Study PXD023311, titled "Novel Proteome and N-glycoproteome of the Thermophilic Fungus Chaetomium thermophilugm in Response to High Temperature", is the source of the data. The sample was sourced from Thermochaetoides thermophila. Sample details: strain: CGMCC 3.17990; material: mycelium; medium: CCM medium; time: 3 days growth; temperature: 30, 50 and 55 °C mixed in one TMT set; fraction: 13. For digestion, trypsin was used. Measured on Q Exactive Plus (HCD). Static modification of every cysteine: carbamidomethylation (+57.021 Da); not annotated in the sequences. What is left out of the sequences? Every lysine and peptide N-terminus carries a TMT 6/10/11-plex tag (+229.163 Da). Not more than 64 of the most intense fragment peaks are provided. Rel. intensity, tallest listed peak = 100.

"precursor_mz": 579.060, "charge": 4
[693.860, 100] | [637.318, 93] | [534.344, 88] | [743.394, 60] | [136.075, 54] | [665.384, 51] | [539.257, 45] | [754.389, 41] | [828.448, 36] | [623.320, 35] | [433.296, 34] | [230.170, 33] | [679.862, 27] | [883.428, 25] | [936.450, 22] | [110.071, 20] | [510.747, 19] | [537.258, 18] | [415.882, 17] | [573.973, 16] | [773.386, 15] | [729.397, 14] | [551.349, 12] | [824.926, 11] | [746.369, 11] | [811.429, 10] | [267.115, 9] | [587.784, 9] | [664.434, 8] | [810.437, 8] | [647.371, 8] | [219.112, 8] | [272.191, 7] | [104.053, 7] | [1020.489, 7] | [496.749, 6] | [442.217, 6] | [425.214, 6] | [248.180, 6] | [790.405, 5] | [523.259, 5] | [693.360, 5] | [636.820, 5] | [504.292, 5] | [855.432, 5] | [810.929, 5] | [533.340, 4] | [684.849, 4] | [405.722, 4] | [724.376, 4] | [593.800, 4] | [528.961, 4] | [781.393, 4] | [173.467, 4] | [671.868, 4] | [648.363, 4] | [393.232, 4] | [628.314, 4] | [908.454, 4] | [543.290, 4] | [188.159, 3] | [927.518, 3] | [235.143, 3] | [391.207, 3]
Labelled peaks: nothing assigned
Likeliest peptide: none found
Precursor neutral mass: 2312.211 Da